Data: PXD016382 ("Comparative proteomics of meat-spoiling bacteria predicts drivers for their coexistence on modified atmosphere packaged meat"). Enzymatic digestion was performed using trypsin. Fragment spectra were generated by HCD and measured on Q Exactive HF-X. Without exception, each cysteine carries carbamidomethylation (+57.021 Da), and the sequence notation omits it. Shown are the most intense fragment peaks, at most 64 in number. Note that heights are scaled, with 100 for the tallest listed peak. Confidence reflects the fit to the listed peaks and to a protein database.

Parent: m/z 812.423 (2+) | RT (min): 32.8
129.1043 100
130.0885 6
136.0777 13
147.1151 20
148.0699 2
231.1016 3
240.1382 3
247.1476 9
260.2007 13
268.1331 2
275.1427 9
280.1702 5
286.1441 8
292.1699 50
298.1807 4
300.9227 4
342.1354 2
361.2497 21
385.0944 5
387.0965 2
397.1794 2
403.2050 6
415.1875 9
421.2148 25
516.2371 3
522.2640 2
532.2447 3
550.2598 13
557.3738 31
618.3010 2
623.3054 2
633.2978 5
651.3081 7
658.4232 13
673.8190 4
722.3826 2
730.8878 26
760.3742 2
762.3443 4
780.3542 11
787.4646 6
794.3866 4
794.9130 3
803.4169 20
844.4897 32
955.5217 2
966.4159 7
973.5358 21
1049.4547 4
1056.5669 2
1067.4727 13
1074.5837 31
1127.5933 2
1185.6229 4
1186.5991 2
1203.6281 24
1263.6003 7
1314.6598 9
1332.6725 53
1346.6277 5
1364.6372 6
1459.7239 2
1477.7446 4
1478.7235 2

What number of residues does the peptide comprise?
Length: 14 residues.

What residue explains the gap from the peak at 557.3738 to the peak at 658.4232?
The gap is 101.0494, which matches threonine (T), residue mass 101.0477.

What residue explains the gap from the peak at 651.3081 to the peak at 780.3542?
Between the peaks lies a gap of 129.0461, matching glutamate (E), for which the residue mass is 129.0426.

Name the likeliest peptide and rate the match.
* YKEETEGETPVTIK | 99%

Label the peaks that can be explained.
129.1043 is y1-H2O, 130.0885 is y1-NH3, 136.0777 is imm. Y, 147.1151 is y1, 231.1016 is internal ET, 260.2007 is y2, 275.1427 is b2-NH3, 280.1702 is internal TPV-H2O, 292.1699 is b2, 298.1807 is internal TPV, 361.2497 is y3, 403.2050 is b3-H2O, 421.2148 is b3, 522.2640 is a4, 532.2447 is b4-H2O, 550.2598 is b4, 557.3738 is y5, 633.2978 is b5-H2O, 651.3081 is b5, 658.4232 is y6, 673.8190 is b12-H2O(2+), 730.8878 is y13(2+), 762.3443 is b6-H2O, 780.3542 is b6, 787.4646 is y7, 803.4169 is precursor-H2O(2+), 844.4897 is y8, 955.5217 is y9-H2O, 966.4159 is b8, 973.5358 is y9, 1049.4547 is b9-H2O, 1056.5669 is y10-H2O, 1067.4727 is b9, 1074.5837 is y10, 1185.6229 is y11-H2O, 1186.5991 is y11-NH3, 1203.6281 is y11, 1263.6003 is b11, 1314.6598 is y12-H2O, 1332.6725 is y12, 1346.6277 is b12-H2O, 1364.6372 is b12, 1459.7239 is b13-H2O

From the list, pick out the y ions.
y1, y2, y3, y5, y6, y7, y8, y9, y10, y11, y12 and y13.